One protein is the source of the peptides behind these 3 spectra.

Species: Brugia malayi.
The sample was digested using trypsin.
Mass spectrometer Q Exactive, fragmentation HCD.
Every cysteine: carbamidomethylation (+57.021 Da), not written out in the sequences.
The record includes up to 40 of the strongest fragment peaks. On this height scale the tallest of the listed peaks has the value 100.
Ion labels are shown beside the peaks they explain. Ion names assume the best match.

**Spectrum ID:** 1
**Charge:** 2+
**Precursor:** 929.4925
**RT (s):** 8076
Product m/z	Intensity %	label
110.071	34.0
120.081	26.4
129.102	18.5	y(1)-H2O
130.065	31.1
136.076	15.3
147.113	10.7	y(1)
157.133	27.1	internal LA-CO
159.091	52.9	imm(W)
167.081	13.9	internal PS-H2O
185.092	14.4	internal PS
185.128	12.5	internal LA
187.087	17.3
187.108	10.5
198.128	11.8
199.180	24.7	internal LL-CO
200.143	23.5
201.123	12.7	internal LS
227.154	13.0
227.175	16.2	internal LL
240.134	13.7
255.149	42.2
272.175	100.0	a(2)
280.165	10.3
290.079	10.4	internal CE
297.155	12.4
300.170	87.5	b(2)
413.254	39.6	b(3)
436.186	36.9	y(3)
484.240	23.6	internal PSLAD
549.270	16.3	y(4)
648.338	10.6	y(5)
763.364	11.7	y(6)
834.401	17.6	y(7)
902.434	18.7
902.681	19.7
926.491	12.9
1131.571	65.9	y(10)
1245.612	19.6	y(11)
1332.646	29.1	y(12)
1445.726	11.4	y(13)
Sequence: WLLLSNPSLADVICEK, high, 99%

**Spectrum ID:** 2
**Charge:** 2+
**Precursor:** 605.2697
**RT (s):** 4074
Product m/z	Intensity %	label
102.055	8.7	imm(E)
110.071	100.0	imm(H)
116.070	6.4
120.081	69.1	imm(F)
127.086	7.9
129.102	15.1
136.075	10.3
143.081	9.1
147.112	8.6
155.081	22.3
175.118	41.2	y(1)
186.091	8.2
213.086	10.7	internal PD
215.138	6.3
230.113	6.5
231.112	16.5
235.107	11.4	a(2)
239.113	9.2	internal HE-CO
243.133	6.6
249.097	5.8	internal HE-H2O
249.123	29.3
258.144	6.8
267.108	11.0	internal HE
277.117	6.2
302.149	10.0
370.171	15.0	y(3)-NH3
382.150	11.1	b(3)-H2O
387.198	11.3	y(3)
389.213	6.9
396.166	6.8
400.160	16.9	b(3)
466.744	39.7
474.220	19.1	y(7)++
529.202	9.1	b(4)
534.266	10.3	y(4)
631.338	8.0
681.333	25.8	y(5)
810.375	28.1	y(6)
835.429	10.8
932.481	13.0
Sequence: DFHEFFPDR, high, 99%
Looks chimeric with: EFPGFLENQK, charge 2, m/z 604.80; its peaks: y(1) = 147.112; b(2) = 277.117; y(3) = 389.213; y(5) = 631.338; y(7) = 835.429; y(8) = 932.481

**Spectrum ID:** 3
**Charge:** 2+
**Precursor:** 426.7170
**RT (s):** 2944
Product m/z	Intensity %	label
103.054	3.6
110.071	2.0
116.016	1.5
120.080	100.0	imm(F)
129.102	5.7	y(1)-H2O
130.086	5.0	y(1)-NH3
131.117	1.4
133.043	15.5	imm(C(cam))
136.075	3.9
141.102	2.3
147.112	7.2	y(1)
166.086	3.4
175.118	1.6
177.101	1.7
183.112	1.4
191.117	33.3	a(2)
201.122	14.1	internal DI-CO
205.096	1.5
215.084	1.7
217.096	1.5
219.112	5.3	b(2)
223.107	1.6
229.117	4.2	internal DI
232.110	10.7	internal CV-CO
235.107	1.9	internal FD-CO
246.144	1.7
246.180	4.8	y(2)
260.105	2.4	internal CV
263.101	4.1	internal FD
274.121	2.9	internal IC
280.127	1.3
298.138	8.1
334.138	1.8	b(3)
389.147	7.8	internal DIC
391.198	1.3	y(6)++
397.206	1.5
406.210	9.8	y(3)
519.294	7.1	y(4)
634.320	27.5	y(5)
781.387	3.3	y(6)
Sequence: AFDICVK, high, 99%

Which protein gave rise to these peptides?
Alpha-1,4 glucan phosphorylase (bma-pygl-1, A0A0K0JKZ9).

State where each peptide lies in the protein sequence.
AFDICVK (365-371), DFHEFFPDR (474-482), WLLLSNPSLADVICEK (495-510).

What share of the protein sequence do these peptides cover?
They cover 4% of the protein, 32 of its 854 residues.